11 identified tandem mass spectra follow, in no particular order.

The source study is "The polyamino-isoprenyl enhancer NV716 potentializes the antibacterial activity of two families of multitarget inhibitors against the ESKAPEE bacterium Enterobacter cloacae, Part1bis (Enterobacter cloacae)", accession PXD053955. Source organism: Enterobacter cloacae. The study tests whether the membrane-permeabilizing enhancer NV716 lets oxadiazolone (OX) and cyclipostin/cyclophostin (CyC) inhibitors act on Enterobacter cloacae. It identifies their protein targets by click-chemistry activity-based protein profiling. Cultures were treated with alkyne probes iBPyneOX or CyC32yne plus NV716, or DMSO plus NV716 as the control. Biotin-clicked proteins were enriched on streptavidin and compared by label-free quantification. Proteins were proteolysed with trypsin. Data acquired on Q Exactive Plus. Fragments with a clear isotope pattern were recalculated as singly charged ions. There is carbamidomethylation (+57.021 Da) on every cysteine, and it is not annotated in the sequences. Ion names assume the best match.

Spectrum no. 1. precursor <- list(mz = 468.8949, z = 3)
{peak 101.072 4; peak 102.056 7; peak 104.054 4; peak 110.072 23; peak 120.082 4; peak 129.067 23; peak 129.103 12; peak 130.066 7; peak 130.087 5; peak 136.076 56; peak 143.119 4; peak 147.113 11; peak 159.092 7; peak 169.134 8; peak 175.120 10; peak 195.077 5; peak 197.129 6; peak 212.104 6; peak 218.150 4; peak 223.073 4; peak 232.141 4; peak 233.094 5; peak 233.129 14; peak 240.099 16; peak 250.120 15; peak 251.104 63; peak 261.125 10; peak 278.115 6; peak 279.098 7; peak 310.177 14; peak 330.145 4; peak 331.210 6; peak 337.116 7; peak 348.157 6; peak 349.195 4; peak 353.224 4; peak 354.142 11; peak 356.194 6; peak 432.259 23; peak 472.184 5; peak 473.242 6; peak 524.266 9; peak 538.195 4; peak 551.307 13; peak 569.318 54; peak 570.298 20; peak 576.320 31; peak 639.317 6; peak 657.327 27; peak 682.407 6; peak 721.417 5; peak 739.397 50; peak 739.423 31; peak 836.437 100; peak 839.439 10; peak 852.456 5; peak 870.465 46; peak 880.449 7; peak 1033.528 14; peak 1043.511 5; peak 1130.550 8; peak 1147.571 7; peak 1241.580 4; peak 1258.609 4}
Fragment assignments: 175.120: y1 +R; 232.141: y2 +G; 331.210: y3 +V; 432.259: y4 +T; 569.318: y5 +H; 682.407: y6 +I; 739.423: y7 +G; 870.465: y8 +M; 1033.528: y9 +Y; 1147.571: y10 +N; 551.307: y5-H2O; 721.417: y7-H2O; 852.456: y8-H2O; 1130.550: y10-NH3; 1258.609: y11-NH3; 240.099: b2-H2O; 354.142: b3-H2O; 102.056: a1; 101.072: imm. Q; 104.054: imm. M; 110.072: imm. H; 136.076: imm. Y
Proposed peptide: EQNYMGIHTVGR
Match confidence: 0.99
PTMs: none
Formula: C59H93N19O19S
Precursor error: +0.9 ppm
Share of listed intensity explained: 39%
Taxon: Enterobacter cloacae

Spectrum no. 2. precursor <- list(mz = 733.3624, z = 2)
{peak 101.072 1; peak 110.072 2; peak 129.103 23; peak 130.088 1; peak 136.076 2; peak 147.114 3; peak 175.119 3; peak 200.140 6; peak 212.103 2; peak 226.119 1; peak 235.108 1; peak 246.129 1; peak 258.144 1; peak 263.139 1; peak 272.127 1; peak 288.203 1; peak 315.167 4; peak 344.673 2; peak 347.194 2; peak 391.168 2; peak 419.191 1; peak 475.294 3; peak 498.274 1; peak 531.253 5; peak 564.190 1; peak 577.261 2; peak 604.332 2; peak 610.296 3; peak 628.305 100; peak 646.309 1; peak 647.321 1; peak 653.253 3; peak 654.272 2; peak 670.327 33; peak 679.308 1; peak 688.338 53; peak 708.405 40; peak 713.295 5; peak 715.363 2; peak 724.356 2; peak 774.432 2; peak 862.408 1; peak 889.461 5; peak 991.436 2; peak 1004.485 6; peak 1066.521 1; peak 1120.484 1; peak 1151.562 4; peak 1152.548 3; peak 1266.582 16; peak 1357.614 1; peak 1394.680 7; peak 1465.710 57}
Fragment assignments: 147.114: y1 +K; 347.194: y3 +AE; 475.294: y4 +K; 604.332: y5 +E; 774.432: y7 +AV; 889.461: y8 +D; 1004.485: y9 +D; 1151.562: y10 +F; 1266.582: y11 +D; 1394.680: y12 +K; 200.140: b2 +AK; 315.167: b3 +D; 577.261: b5 +FD; 862.408: b8 +DAV; 991.436: b9 +E; 129.103: y1-H2O; 130.088: y1-NH3; 258.144: y2-H2O; 724.356: p-H2O 2+
Proposed peptide: AKDFDDAVEKAEK
Match confidence: 0.99
PTMs: none
Formula: C63H100N16O24
Precursor error: +0.4 ppm
Share of listed intensity explained: 21%

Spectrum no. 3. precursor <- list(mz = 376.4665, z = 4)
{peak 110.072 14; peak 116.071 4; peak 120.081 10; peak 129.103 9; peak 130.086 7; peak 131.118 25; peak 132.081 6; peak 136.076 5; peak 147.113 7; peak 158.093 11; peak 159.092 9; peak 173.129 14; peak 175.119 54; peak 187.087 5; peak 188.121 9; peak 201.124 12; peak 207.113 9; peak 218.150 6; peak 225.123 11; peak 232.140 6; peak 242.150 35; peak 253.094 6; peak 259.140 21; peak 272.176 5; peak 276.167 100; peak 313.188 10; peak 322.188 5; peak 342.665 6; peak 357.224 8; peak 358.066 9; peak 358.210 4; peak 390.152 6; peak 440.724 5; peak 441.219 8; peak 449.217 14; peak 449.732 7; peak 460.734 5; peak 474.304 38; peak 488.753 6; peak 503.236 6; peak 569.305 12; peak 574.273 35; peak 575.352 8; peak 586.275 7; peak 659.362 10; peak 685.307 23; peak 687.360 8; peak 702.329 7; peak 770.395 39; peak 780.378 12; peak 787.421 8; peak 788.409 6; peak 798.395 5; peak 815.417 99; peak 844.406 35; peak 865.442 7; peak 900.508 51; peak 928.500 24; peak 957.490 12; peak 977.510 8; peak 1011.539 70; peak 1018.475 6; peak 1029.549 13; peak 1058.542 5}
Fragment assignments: 175.119: y1 +R; 276.167: y2 +T; 188.121: y3 2+ +V; 474.304: y4 +V; 575.352: y5 +T; 242.150: b2 +LQ; 313.188: b3 +A; 815.417: b7; 928.500: b8 +I; 1029.549: b9 +T; 158.093: y1-NH3; 259.140: y2-NH3; 357.224: y3-H2O; 358.210: y3-NH3; 225.123: b2-NH3; 798.395: b7-NH3; 1011.539: b9-H2O; 787.421: a7; 900.508: a8; 173.129: int. TV-CO; 201.124: int. TV; 253.094: int. HD; 322.188: int. ALH; 390.152: int. HHD; 503.236: int. LHHD; 110.072: imm. H
Proposed peptide: LQALHHDITVVTR
Match confidence: 0.99
PTMs: none
Formula: C66H111N21O19
Precursor error: +0.3 ppm
Share of listed intensity explained: 61%

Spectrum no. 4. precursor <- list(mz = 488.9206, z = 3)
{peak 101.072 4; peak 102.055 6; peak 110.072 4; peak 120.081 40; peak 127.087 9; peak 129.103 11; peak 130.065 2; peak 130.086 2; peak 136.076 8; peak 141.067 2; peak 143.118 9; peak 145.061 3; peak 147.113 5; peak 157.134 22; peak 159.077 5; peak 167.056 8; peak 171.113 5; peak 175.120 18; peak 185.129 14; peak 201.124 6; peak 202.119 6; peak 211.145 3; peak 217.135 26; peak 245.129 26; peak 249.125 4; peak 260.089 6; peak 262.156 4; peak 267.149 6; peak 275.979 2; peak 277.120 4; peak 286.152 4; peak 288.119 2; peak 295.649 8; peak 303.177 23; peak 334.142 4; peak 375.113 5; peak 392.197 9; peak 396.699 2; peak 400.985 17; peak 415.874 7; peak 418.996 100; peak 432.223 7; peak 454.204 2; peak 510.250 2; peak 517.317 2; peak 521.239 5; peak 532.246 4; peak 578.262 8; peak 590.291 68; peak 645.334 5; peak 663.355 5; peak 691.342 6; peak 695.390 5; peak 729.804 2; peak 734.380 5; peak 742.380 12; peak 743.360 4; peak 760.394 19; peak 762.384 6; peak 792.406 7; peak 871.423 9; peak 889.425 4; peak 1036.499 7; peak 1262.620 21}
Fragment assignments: 175.120: y1 +R; 303.177: y2 +Q; 432.223: y3 +E; 245.129: y4 2+ +G; 590.291: y5 +T; 295.649: y5 2+; 760.394: y7 +GL; 889.425: y8 +E; 1036.499: y9 +F; 185.129: b2 +LA; 762.384: b7; 286.152: y2-NH3; 742.380: y7-H2O; 743.360: y7-NH3; 871.423: y8-H2O; 510.250: y9-NH3 2+; 1262.620: y11-H2O; 157.134: a2; 141.067: int. TG-H2O; 143.118: int. GL-CO; 159.077: int. TG; 171.113: int. GL; 249.125: int. FE-CO; 277.120: int. FE; 288.119: int. TGE; 334.142: int. FEG; 392.197: int. PFF; 521.239: int. PFFE; 578.262: int. PFFEG; 691.342: int. PFFEGL; 101.072: imm. Q; 102.055: imm. E; 120.081: imm. F
Proposed peptide: LAPFFEGLTGEQR
Match confidence: 0.99
PTMs: none
Formula: C67H101N17O20
Precursor error: -0.6 ppm
Share of listed intensity explained: 58%
Taxon: Enterobacter cloacae

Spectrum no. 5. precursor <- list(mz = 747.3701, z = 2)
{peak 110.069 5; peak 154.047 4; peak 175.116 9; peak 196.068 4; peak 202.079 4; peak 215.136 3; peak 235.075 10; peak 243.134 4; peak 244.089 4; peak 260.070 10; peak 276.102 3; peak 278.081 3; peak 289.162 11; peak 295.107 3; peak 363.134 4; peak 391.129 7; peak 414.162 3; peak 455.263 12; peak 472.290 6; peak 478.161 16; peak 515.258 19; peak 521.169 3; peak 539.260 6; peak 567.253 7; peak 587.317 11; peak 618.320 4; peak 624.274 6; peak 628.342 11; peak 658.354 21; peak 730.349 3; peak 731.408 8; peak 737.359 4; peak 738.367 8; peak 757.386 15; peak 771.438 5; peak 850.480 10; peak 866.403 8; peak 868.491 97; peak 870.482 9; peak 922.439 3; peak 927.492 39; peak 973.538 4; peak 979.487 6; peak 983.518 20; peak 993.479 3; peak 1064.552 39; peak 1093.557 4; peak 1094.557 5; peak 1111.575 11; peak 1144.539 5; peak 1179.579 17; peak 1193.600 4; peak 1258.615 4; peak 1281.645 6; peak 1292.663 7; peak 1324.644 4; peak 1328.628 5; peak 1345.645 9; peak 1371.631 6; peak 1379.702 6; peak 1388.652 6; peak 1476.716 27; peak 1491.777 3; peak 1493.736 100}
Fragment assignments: 289.162: y2 +NR; 515.258: y4 +PE; 628.342: y5 +L; 757.386: y6 +E; 927.492: y8 +GI; 1064.552: y9 +H; 1179.579: y10 +D; 1292.663: y11 +L; 1379.702: y12 +S; 567.253: b5; 624.274: b6 +G; 737.359: b7 +I; 866.403: b8 +E; 979.487: b9 +L; 539.260: a5; 738.367: p-H2O 2+; 1493.736: p
Proposed peptide: NSLDHGIELPENR
Match confidence: 0.99
PTMs: none
Formula: C62H100N20O23
Precursor error: -0.9 ppm
Share of listed intensity explained: 43%

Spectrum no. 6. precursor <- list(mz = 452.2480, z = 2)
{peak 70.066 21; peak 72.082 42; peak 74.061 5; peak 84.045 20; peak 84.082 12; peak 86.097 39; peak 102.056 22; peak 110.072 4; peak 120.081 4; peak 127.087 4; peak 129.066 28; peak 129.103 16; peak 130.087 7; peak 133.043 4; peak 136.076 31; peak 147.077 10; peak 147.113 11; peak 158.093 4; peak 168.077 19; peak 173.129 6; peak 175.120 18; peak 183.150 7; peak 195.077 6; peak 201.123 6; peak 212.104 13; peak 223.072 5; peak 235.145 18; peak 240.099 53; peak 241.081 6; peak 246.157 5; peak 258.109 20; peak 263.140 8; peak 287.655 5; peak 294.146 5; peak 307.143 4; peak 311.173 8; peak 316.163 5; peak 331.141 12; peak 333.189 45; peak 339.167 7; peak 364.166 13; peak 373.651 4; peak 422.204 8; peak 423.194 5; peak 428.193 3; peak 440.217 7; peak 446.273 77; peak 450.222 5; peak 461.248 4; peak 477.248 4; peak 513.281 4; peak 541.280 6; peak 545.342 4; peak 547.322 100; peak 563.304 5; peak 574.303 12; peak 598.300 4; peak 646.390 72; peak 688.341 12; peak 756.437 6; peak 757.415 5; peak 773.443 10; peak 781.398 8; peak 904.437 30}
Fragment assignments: 175.120: y1 +R; 246.157: y2 +A; 333.189: y3 +S; 446.273: y4 +L; 547.322: y5 +T; 646.390: y6 +V; 258.109: b2 +EQ; 158.093: y1-NH3; 316.163: y3-NH3; 756.437: y7-H2O; 757.415: y7-NH3; 240.099: b2-H2O; 241.081: b2-NH3; 339.167: b3-H2O; 440.217: b4-H2O; 102.056: a1; 173.129: int. VT-CO; 201.123: int. VT; 72.082: imm. V; 74.061: imm. T; 84.045: imm. E-H2O; 86.097: imm. L/I
Proposed peptide: EQVTLSAR
Match confidence: 0.99
PTMs: none
Formula: C37H66N12O14
Precursor error: -0.8 ppm
Share of listed intensity explained: 59%

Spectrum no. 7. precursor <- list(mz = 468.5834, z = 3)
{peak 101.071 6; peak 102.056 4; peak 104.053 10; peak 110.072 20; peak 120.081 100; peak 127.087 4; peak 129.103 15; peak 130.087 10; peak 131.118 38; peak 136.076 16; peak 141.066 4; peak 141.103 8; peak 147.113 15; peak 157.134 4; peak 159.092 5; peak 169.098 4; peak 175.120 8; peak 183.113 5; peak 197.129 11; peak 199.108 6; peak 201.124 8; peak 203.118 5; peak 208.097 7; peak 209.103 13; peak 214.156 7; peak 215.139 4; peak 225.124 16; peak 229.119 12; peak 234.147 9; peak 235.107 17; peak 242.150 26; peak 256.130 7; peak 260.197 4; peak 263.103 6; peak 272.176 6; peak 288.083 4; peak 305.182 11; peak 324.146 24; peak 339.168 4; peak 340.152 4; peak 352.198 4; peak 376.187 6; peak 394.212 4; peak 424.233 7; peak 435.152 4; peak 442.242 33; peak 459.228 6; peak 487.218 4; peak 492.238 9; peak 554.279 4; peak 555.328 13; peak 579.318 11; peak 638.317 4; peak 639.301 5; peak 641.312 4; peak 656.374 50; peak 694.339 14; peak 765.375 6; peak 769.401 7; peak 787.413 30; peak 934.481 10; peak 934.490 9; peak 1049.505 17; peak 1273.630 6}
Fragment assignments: 147.113: y1 +K; 234.147: y2 +S; 305.182: y3 +A; 442.242: y4 +H; 555.328: y5 +I; 656.374: y6 +T; 787.413: y7 +M; 394.212: y7 2+; 934.481: y8 +F; 1049.505: y9 +D; 242.150: b2 +LQ; 129.103: y1-H2O; 130.087: y1-NH3; 424.233: y4-H2O; 769.401: y7-H2O; 459.228: y8-NH3 2+; 1273.630: y11-NH3; 225.124: b2-NH3; 214.156: a2; 197.129: int. TI-H2O; 201.124: int. LD-CO; 209.103: int. HA; 215.139: int. TI; 229.119: int. LD; 235.107: int. DF-CO; 263.103: int. DF; 352.198: int. TIH; 376.187: int. LDF; 101.071: imm. Q; 104.053: imm. M; 110.072: imm. H; 120.081: imm. F
Proposed peptide: LQLDFMTIHASK
Match confidence: 0.99
PTMs: none
Formula: C63H102N16O18S
Precursor error: +0.4 ppm
Share of listed intensity explained: 68%

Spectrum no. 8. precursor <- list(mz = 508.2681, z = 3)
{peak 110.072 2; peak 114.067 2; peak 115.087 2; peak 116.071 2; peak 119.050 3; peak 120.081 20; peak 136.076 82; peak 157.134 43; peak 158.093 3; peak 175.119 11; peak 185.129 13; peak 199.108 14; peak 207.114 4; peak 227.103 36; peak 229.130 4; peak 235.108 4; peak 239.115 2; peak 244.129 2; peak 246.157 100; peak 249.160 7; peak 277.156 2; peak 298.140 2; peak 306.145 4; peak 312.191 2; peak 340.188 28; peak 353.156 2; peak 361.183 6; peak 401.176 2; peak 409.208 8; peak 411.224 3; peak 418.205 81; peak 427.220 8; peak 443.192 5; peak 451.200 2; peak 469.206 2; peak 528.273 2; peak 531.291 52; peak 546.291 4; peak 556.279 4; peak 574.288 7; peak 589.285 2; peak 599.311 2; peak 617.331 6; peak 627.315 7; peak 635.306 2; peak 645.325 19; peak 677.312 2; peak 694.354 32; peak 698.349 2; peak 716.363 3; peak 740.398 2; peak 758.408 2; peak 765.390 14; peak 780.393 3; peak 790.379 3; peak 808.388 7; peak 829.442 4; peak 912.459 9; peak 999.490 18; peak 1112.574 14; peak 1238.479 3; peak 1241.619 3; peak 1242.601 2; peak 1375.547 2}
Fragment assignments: 175.119: y1 +R; 246.157: y2 +A; 361.183: y3 +D; 418.205: y4 +G; 531.291: y5 +L; 694.354: y6 +Y; 765.390: y7 +A; 912.459: y8 +F; 999.490: y9 +S; 1112.574: y10 +L; 1241.619: y11 +E; 185.129: b2 +AL; 411.224: b4 +PE; 758.408: b7 +LSF; 829.442: b8 +A; 158.093: y1-NH3; 229.130: y2-NH3; 401.176: y4-NH3; 740.398: b7-H2O; 157.134: a2; 199.108: int. PE-CO; 207.114: int. SF-CO; 227.103: int. PE; 235.108: int. SF; 249.160: int. YL-CO; 277.156: int. YL; 306.145: int. SFA; 340.188: int. LPE; 427.220: int. PELS; 469.206: int. SFAY; 574.288: int. PELSF; 645.325: int. PELSFA; 120.081: imm. F; 136.076: imm. Y
Proposed peptide: ALPELSFAYLGDAR
Match confidence: 0.99
PTMs: none
Formula: C70H107N17O21
Precursor error: -0.2 ppm
Share of listed intensity explained: 88%
Taxon: Enterobacter cloacae

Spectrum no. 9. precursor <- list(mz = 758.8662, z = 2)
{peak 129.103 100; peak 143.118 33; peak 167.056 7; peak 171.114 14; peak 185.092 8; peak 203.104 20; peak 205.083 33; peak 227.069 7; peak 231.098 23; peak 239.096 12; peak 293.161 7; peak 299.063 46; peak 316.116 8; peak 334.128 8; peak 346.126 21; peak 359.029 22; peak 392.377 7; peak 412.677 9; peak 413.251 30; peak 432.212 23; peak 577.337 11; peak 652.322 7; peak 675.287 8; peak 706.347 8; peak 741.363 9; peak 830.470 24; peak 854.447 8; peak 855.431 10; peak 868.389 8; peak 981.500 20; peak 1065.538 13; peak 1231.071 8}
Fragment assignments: 205.083: y2 +DA; 334.128: y3 +E; 171.114: b2 +AV; 413.251: b4 +KN; 981.500: b9; 316.116: y3-H2O; 1065.538: b10-NH3; 143.118: a2; 346.126: int. TED; 432.212: int. QTTT
Proposed peptide: AVKNPNQQTTTEDA
Match confidence: 0.90
PTMs: none
Formula: C61H101N19O26
Precursor error: +0.9 ppm
Share of listed intensity explained: 35%

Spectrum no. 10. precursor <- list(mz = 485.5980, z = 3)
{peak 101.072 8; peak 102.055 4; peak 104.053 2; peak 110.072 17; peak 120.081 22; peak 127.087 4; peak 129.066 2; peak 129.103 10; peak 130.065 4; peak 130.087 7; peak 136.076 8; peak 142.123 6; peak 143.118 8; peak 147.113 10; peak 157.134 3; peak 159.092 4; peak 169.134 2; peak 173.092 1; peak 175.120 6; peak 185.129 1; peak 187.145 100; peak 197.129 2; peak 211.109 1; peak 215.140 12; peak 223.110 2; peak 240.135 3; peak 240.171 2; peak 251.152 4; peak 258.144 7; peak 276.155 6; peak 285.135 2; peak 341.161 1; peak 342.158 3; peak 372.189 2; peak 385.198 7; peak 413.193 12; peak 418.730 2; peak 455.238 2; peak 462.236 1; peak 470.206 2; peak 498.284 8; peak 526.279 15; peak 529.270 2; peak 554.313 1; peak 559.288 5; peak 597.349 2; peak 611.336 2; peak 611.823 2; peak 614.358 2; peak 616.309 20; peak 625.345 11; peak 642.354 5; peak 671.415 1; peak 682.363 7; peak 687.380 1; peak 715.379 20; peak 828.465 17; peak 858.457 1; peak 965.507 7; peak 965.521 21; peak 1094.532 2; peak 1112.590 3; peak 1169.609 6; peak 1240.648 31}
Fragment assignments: 147.113: y1 +K; 276.155: y2 +E; 462.236: y3 +W; 559.288: y4 +P; 616.309: y5 +G; 715.379: y6 +V; 828.465: y7 +L; 965.521: y8 +H; 1112.590: y9 +F; 1169.609: y10 +G; 1240.648: y11 +A; 215.140: b2 +TI; 129.103: y1-H2O; 130.087: y1-NH3; 258.144: y2-H2O; 223.110: y3-NH3 2+; 611.823: y11-H2O 2+; 197.129: b2-H2O; 187.145: a2; 101.072: int. AG-CO; 129.066: int. AG; 157.134: int. IA-CO; 185.129: int. IA; 251.152: int. HL; 285.135: int. FH; 341.161: int. GPW; 342.158: int. GFH; 413.193: int. AGFH; 455.238: int. GFHL; 470.206: int. GPWE; 102.055: imm. E; 110.072: imm. H; 120.081: imm. F; 159.092: imm. W
Proposed peptide: TIAGFHLVGPWEK
Match confidence: 0.99
PTMs: none
Formula: C70H103N17O17
Precursor error: +0.3 ppm
Share of listed intensity explained: 75%
Taxon: Enterobacter cloacae

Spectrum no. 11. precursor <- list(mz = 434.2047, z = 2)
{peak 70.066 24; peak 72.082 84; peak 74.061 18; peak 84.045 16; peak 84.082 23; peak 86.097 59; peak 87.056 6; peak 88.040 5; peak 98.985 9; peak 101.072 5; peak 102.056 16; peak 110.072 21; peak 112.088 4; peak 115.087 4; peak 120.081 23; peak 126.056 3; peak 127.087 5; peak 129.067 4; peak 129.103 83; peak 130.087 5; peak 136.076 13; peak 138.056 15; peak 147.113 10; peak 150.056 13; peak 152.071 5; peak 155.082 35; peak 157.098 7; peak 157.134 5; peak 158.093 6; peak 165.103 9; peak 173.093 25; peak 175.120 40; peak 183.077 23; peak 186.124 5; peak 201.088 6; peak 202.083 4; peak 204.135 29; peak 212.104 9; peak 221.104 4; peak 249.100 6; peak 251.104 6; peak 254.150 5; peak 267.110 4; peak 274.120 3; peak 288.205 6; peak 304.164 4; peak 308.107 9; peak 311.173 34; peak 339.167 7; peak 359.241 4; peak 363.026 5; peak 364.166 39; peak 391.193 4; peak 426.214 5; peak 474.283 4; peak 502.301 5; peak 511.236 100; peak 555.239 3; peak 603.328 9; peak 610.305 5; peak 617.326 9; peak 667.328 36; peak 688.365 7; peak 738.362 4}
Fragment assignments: 147.113: y1 +K; 204.135: y2 +G; 364.166: y3 +C; 511.236: y4 +F; 610.305: y5 +V; 667.328: y6 +G; 738.362: y7 +A; 201.088: b2 +EA; 129.103: y1-H2O; 130.087: y1-NH3; 186.124: y2-H2O; 183.077: b2-H2O; 339.167: b4-H2O; 102.056: a1; 173.093: a2; 101.072: int. AG-CO; 129.067: int. AG; 157.098: int. GV; 308.107: int. FC; 72.082: imm. V; 84.045: imm. E-H2O; 84.082: imm. K-NH3; 120.081: imm. F
Proposed peptide: EAGVFCGK
Match confidence: 0.99
PTMs: only the fixed ones
Formula: C37H58N10O12S
Precursor error: -0.9 ppm
Share of listed intensity explained: 56%